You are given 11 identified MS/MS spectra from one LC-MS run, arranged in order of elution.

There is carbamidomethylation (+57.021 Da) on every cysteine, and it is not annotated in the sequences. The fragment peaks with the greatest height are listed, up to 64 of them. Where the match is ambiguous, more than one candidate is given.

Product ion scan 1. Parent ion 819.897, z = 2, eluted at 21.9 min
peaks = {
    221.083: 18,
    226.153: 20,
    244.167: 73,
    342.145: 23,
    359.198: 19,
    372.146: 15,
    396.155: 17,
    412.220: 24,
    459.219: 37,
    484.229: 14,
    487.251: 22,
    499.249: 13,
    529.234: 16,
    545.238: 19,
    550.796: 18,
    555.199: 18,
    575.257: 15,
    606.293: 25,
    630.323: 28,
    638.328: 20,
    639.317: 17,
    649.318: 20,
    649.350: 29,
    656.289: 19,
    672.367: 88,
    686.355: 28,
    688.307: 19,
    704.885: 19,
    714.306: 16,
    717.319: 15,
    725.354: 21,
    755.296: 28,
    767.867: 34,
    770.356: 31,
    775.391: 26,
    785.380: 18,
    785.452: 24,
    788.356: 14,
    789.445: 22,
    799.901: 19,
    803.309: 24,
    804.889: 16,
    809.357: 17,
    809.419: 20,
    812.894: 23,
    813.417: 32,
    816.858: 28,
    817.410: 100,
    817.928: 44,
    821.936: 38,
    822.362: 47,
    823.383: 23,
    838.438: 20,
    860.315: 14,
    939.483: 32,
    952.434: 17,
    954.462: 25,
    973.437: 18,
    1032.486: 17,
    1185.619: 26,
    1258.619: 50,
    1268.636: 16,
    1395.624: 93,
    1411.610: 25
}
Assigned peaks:
m/z 226.153: y2-H2O
m/z 244.167: y2
m/z 359.198: y3
m/z 487.251: y4
m/z 770.356: y13^2
m/z 823.383: b7
m/z 952.434: b8
m/z 1032.486: y9
m/z 1395.624: b12
m/z 1411.610: y12
Assignment: VKESYSEESIQDPK, confident, 99%
Bond coverage: 8 of 13
Precursor neutral mass: 1637.779 Da

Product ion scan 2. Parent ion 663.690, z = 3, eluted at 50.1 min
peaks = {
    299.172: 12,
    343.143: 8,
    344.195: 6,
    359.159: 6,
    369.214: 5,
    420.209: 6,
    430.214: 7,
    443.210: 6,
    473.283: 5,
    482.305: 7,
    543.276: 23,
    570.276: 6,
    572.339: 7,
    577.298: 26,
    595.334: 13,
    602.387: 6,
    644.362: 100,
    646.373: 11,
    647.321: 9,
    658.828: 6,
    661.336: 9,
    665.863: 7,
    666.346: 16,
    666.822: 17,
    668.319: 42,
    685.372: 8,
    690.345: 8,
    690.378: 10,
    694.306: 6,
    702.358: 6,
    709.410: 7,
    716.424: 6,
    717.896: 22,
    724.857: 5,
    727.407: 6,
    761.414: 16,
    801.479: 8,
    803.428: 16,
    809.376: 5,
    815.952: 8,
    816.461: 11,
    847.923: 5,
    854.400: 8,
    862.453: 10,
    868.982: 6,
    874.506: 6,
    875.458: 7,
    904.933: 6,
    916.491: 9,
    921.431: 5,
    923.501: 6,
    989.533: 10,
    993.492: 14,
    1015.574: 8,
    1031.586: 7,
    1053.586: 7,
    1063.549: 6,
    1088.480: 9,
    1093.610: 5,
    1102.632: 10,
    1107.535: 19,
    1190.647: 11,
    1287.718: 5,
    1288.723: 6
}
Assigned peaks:
m/z 299.172: GIQ internal
m/z 344.195: PVF internal
m/z 359.159: b4
m/z 473.283: y4
m/z 644.362: y12^2
m/z 709.410: y6
m/z 717.896: y13^2
m/z 815.952: y15^2
m/z 816.461: y15^2 M+1
m/z 923.501: y8
m/z 1093.610: y10
m/z 1287.718: y12
m/z 1288.723: y12 M+1
Assignment: AATDPVFPPGIVDVHGIQR, fairly confident, 90%
Bond coverage: 7 of 18
Precursor neutral mass: 1988.048 Da

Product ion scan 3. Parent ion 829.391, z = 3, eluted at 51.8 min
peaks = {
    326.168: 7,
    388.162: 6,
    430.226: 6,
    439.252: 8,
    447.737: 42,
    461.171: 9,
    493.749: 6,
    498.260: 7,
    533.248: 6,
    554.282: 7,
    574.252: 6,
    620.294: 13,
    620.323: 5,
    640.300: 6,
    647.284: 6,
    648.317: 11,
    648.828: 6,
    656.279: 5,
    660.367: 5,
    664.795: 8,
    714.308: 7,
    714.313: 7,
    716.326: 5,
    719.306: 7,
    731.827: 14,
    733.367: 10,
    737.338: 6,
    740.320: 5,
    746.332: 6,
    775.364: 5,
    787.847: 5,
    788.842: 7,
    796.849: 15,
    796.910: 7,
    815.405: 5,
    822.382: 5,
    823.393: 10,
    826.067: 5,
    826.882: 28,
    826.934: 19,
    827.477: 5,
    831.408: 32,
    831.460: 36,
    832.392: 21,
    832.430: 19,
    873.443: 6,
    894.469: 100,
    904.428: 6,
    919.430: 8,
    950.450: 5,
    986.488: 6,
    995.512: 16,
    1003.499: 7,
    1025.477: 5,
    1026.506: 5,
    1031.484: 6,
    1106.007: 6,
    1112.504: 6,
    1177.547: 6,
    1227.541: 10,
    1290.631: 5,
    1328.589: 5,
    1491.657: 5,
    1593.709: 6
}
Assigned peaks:
m/z 388.162: MQQ internal
m/z 447.737: y8^2
m/z 498.260: y9^2
m/z 620.323: a5
m/z 648.317: b5
m/z 656.279: b10-NH3^2
m/z 664.795: b10^2
m/z 746.332: b11^2
m/z 787.847: b12-H2O^2
m/z 796.849: b12^2
m/z 823.393: p-H2O^3
m/z 826.882: y14^2
m/z 894.469: y8
m/z 995.512: y9
m/z 1031.484: y17-H2O^2
m/z 1328.589: b10
m/z 1491.657: b11
Assignment: FMQQLWHQNDYTPSTSSFLR, fairly confident, 90%
Bond coverage: 5 of 19
Precursor neutral mass: 2485.151 Da

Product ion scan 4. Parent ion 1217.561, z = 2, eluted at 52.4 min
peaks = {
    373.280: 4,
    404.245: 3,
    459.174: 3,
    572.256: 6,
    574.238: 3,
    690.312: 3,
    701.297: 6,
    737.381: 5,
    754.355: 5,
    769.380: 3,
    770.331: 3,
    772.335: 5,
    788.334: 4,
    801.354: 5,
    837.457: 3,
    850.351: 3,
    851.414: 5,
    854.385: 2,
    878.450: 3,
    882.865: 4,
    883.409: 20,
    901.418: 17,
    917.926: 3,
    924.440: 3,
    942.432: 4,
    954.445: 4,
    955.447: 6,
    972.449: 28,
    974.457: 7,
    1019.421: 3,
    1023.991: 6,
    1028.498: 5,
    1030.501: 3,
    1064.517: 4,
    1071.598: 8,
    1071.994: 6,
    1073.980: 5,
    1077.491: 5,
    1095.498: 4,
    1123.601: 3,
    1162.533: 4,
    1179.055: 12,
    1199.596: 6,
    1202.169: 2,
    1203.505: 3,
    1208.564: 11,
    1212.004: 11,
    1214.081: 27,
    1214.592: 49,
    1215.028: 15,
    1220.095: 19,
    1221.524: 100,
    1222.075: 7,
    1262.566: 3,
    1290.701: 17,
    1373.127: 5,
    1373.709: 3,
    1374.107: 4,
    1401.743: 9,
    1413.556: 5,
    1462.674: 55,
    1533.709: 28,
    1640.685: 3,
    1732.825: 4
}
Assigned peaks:
m/z 373.280: y3
m/z 459.174: b4
m/z 572.256: b5
m/z 701.297: b6
m/z 770.331: b7-H2O
m/z 788.334: b7
m/z 883.409: b8-H2O
m/z 901.418: b8
m/z 954.445: b9-H2O
m/z 972.449: b9
m/z 1023.991: y19^2
m/z 1208.564: p-H2O^2
m/z 1462.674: y13
m/z 1533.709: y14
Assignment: EEEALESIAPEETSAECGEILK, fairly confident, 90%
Bond coverage: 8 of 21
Precursor neutral mass: 2433.107 Da

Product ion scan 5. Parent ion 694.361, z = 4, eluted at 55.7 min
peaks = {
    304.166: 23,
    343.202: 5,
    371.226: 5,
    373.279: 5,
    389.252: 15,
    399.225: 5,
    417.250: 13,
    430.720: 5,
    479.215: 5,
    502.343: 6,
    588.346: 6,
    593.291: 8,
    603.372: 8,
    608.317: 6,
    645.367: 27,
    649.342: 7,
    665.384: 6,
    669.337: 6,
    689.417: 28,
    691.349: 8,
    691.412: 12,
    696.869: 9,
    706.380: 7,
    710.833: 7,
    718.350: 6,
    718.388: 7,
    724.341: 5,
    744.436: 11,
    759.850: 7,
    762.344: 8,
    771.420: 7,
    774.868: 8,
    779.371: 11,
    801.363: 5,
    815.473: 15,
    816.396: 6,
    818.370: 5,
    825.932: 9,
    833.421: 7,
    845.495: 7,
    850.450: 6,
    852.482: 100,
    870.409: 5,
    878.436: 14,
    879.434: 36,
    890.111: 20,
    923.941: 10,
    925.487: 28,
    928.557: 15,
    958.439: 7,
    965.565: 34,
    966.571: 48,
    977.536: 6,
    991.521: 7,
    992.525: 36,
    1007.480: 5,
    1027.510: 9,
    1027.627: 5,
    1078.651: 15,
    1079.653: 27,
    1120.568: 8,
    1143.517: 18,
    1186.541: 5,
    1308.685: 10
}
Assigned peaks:
m/z 588.346: y5
m/z 645.367: y6
m/z 744.436: y7
m/z 771.420: y22^3
m/z 815.473: y8
m/z 923.941: b17^2
m/z 928.557: y9
m/z 1007.480: b19-NH3^2
m/z 1027.627: y10
Assignment: DPSYSLDGLKEENDAIVLAVGSTKPR, fairly confident, 90%
Bond coverage: 7 of 25
Precursor neutral mass: 2773.415 Da

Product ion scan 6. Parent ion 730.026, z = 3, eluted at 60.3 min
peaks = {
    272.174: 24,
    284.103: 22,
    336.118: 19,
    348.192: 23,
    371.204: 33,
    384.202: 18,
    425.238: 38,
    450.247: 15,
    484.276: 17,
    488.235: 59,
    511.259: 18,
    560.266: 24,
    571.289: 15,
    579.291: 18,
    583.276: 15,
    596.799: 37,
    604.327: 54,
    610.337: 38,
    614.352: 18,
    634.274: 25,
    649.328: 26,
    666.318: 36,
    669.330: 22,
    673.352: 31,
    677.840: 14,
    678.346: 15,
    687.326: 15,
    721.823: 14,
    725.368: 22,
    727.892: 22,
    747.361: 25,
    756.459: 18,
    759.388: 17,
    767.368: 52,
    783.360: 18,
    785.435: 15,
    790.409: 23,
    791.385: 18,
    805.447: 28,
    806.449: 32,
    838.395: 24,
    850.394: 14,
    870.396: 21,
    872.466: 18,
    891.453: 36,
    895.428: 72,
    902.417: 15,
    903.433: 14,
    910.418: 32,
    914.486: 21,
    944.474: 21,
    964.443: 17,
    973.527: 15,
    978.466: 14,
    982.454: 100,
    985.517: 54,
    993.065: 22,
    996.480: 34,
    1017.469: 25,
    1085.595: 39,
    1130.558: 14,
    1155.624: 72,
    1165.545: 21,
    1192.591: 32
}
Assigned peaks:
m/z 284.103: b2-NH3
m/z 425.238: PLVD internal
m/z 450.247: y3
m/z 511.259: b4
m/z 579.291: y4
m/z 596.799: y11^2
m/z 610.337: b5
m/z 666.318: y5
m/z 725.368: b6
m/z 767.368: y6
m/z 838.395: y7
m/z 891.453: b8-H2O
m/z 895.428: y8
m/z 944.474: y18^2
m/z 964.443: y9-H2O
m/z 978.466: b9-H2O
m/z 982.454: y9
m/z 996.480: b9
m/z 1192.591: y11
Assignment: WNPLVDPSSPISGATSEFQR, confident, 99%
Bond coverage: 12 of 19
Precursor neutral mass: 2187.056 Da

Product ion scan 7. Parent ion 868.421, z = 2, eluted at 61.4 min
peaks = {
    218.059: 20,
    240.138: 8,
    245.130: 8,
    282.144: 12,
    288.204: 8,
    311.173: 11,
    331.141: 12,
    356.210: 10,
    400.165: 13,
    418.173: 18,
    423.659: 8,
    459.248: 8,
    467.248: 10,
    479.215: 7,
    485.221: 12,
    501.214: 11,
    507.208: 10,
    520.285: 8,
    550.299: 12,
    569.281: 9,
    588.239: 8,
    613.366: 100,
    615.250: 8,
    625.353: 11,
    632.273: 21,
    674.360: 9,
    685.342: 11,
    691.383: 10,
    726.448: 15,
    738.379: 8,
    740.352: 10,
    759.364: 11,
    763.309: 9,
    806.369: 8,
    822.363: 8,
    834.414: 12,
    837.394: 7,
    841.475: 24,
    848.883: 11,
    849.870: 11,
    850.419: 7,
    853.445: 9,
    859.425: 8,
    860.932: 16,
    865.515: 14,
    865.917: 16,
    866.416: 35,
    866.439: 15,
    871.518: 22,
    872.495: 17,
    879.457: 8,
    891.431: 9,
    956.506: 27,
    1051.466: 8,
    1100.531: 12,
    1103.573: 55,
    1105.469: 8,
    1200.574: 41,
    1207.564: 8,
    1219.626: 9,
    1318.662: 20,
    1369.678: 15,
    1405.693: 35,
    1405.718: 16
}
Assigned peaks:
m/z 218.059: b2
m/z 288.204: y2
m/z 331.141: b3
m/z 400.165: b4-H2O
m/z 418.173: b4
m/z 501.214: b5-H2O
m/z 613.366: y5
m/z 615.250: b6-H2O
m/z 726.448: y6
m/z 763.309: b7-NH3
m/z 841.475: y7
m/z 956.506: y8
m/z 1103.573: y9
m/z 1105.469: b10-H2O
m/z 1318.662: y11
m/z 1405.693: y12
Assignment: GCLSTNFDDLPDLIR, confident, 99%
Bond coverage: 9 of 14
Precursor neutral mass: 1734.827 Da

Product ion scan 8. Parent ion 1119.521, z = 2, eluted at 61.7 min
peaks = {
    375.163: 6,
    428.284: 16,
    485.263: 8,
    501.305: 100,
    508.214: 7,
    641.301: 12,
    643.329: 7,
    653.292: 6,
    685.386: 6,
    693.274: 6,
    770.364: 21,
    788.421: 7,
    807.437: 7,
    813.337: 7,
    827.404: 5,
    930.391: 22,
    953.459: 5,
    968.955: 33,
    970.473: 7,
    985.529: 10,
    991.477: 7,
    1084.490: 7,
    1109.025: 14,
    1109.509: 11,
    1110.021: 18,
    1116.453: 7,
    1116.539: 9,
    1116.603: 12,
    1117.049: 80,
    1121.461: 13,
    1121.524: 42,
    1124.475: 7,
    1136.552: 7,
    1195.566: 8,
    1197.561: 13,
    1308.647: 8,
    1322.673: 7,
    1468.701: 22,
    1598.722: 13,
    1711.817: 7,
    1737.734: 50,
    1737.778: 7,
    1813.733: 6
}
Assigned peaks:
m/z 501.305: y5
m/z 770.364: b7
m/z 827.404: y8-NH3
m/z 930.391: b8
m/z 968.955: y17^2
m/z 991.477: y9
m/z 1121.524: y10-NH3
m/z 1195.566: y11
m/z 1308.647: y12
m/z 1468.701: y13
m/z 1737.734: b15
Assignment: SDVPELECLGFM[Oxidation]EDVPGSLK, fairly confident, 90%
Bond coverage: 6 of 19
Precursor neutral mass: 2237.027 Da

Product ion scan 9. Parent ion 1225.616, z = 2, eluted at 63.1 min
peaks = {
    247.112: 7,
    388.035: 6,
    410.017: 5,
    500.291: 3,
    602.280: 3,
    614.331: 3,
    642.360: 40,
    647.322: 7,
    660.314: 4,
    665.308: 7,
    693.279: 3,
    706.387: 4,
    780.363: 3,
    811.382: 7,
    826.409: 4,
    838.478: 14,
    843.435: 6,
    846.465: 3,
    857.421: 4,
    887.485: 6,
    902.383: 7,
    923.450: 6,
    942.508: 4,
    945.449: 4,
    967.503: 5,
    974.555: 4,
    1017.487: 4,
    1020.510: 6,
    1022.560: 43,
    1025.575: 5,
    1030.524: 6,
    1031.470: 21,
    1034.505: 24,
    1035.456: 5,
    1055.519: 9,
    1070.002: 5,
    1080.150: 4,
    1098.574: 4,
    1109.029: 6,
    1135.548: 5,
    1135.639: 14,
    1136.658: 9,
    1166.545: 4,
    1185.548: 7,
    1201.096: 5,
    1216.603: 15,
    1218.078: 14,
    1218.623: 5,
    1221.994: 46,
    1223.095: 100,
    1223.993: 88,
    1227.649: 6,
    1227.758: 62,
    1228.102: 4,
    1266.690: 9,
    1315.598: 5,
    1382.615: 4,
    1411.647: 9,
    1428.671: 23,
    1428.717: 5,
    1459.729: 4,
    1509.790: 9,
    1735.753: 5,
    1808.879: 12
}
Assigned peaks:
m/z 642.360: y5
m/z 665.308: b6
m/z 838.478: y7
m/z 923.450: b8-H2O
m/z 1022.560: y9
m/z 1055.519: b9
m/z 1135.639: y10
m/z 1166.545: b10-H2O
m/z 1216.603: p-H2O^2
m/z 1266.690: y11
m/z 1315.598: b11
m/z 1411.647: b12-NH3
m/z 1428.671: b12
m/z 1509.790: y13
m/z 1808.879: b16
Assignment: LYTESAYLNEMLPSPVPEIQR, fairly confident, 90%
Bond coverage: 8 of 20
Precursor neutral mass: 2449.217 Da

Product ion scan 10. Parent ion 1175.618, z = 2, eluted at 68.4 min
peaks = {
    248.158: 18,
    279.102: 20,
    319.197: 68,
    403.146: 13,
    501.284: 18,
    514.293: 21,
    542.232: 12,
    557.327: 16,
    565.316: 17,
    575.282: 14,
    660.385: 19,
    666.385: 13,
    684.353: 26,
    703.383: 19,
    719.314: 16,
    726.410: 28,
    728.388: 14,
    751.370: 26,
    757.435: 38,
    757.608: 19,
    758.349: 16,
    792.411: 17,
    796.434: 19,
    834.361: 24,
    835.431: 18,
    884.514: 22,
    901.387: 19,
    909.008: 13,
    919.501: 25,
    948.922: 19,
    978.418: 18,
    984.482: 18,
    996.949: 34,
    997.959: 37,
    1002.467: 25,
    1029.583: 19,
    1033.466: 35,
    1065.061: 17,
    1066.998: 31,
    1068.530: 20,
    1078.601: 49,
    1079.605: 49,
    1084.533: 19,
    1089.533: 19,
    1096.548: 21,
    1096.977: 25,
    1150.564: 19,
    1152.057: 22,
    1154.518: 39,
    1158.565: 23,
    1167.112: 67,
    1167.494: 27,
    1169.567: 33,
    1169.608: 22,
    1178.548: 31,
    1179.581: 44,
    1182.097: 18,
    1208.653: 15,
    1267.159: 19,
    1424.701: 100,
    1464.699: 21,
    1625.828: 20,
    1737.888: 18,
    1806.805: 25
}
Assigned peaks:
m/z 248.158: y2
m/z 319.197: y3
m/z 575.282: y10^2
m/z 660.385: y6
m/z 726.410: b7
m/z 757.435: y7
m/z 1167.112: p-NH3^2
m/z 1424.701: y12
m/z 1737.888: y15
Assignment: VASNQILSLFQDNYPELVATK, fairly confident, 90%
Bond coverage: 8 of 20
Precursor neutral mass: 2349.221 Da

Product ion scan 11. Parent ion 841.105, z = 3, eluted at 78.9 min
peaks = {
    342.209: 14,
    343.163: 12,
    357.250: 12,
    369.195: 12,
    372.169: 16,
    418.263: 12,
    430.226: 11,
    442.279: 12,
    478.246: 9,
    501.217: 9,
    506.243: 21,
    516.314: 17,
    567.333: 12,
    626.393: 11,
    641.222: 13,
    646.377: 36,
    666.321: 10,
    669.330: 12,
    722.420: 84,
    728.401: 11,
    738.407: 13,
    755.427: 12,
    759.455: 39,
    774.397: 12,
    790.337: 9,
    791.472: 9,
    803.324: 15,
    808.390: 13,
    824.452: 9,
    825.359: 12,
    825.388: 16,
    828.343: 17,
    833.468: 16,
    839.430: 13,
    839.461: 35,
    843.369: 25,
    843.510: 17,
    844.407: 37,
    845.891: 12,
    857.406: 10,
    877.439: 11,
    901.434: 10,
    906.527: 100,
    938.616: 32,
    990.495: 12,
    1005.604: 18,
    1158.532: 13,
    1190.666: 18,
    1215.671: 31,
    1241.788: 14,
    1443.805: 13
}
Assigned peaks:
m/z 372.169: WGQ internal
m/z 418.263: y4
m/z 567.333: y10^2
m/z 626.393: b6
m/z 646.377: y6
m/z 738.407: b7-NH3
m/z 755.427: b7
m/z 759.455: y7
m/z 906.527: y8
m/z 1005.604: y9
m/z 1190.666: y11
Assignment: LLTALNECTEWGQVFILDALSK, fairly confident, 90%
Bond coverage: 9 of 21
Precursor neutral mass: 2520.293 Da

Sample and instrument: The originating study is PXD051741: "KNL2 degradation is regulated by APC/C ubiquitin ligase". Sample organism: Arabidopsis thaliana. Recorded for this sample: extract: IgG bead affinity purification, in-gel tryptic digest. Cleavage enzyme: trypsin. Which instrument? maXis.